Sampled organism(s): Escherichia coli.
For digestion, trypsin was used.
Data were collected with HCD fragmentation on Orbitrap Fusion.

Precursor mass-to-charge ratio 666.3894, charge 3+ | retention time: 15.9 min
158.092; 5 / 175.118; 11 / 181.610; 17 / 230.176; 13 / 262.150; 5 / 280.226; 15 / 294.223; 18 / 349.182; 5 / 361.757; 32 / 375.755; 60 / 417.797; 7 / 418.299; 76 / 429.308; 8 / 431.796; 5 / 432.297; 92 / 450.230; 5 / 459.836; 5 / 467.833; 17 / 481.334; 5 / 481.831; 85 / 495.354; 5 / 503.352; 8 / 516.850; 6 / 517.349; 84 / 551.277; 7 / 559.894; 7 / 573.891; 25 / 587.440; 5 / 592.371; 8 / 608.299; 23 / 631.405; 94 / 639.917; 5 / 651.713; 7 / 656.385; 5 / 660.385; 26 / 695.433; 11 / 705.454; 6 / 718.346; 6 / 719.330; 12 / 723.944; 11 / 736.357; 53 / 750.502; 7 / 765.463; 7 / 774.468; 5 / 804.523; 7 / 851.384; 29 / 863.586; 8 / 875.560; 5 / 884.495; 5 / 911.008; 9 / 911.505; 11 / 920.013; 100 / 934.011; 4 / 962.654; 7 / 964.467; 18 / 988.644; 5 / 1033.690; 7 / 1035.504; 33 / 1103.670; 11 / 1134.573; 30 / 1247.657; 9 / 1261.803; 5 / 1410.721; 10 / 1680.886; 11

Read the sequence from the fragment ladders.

Neutral precursor mass: 1996.146 Da, from m/z 666.3894 at charge 3+.

y-ion ladder, read starting at the C-terminus, from H2O plus a proton (19.018):
y1 175.118: +156.100 = R
y2 262.150: +87.032 = S
y3 349.182: +87.032 = S
y4 450.230: +101.048 = T
y5 551.277: +101.047 = T
y6 608.299: +57.022 = G
y7 736.357: +128.058 = Q
y8 851.384: +115.027 = D
y9 964.467: +113.083 = L/I
y10 1035.504: +71.037 = A
y11 1134.573: +99.069 = V
y12 1247.657: +113.084 = L/I
y13 1410.721: +163.064 = Y
The last y ion falls 586.43 short of MH+, which corresponds to K(+229.16) with the terminal +229.16

b series | from N-terminus | start H+ (1.007):
b1 587.440: +586.433 = K(+229.16) with the terminal +229.16
b2 750.502: +163.062 = Y
b3 863.586: +113.084 = L/I
b4 962.654: +99.068 = V
b5 1033.690: +71.036 = A
b7 1261.803: +228.113 = a gap consistent with D + L/I, or E + V, or M + P

Calculated mass 1996.136 Da; matched peptide (+229.16)-K(+229.16)YIVALDQGTTSSR. Note that the steps do not separate L from I.

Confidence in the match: near certain
Ion assignments:
158.092,y1-NH3
175.118,y1
262.150,y2
294.223,b1^2
349.182,y3
375.755,b2^2
432.297,b3^2
450.230,y4
481.831,b4^2
517.349,b5^2
551.277,y5
573.891,b6^2
587.440,b1
608.299,y6
631.405,b7^2
660.385,precursor-H2O^3
695.433,b8^2
718.346,y7-H2O
719.330,y7-NH3
723.944,b9^2
736.357,y7
750.502,b2
765.463,b10-H2O^2
774.468,b10^2
851.384,y8
863.586,b3
962.654,b4
964.467,y9
1033.690,b5
1035.504,y10
1134.573,y11
1247.657,y12
1261.803,b7
1410.721,y13